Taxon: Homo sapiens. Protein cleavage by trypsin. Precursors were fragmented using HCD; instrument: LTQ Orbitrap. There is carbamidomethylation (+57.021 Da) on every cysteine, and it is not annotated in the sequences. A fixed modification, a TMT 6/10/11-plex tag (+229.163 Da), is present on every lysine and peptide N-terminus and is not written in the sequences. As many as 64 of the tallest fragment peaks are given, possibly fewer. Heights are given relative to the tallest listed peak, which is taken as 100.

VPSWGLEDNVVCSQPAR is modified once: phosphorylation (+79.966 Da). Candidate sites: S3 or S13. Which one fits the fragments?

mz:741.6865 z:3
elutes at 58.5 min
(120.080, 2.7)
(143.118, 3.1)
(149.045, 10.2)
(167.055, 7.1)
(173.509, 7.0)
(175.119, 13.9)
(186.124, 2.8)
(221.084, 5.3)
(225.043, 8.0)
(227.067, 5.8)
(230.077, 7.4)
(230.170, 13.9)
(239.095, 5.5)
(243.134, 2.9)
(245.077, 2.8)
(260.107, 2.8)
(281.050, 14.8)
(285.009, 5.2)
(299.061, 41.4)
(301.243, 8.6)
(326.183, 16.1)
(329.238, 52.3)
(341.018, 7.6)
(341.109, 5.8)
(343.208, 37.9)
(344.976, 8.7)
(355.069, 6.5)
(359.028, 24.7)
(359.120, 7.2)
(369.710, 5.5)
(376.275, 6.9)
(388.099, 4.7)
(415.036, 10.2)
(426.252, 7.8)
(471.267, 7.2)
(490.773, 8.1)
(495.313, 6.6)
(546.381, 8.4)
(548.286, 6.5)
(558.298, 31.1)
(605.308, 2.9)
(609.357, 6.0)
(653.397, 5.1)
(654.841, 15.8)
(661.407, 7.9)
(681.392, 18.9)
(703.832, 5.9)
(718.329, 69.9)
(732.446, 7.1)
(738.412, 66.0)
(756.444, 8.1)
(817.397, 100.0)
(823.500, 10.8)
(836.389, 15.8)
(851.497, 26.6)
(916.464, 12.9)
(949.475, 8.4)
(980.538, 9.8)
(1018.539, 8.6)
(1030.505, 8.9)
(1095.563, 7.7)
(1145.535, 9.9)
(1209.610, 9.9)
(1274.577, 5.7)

The site that agrees with y5 at 558.298, y6 at 718.329 and y7 at 817.397 is S3 and not S13. Site assignment: S3 (VPS[+79.9663]WGLEDNVVCSQPAR).

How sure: 0.99
Annotated peaks: [(175.119, "y1"), (343.208, "y3"), (471.267, "y4"), (558.298, "y5"), (718.329, "y6"), (817.397, "y7"), (916.464, "y8"), (1030.505, "y9"), (1145.535, "y10"), (1274.577, "y11"), (329.238, "b1"), (836.389, "b5"), (949.475, "b6"), (326.183, "y3-NH3"), (495.313, "b3-H3PO4"), (681.392, "b4-H3PO4"), (738.412, "b5-H3PO4"), (851.497, "b6-H3PO4"), (980.538, "b7-H3PO4"), (1095.563, "b8-H3PO4"), (1209.610, "b9-H3PO4"), (301.243, "a1"), (227.067, "int(ED-H2O)"), (230.077, "int(DN)"), (243.134, "int(LE)"), (245.077, "int(ED)"), (260.107, "int(VC)"), (341.109, "int(EDN-H2O)"), (359.120, "int(EDN)"), (230.170, "intact tag")]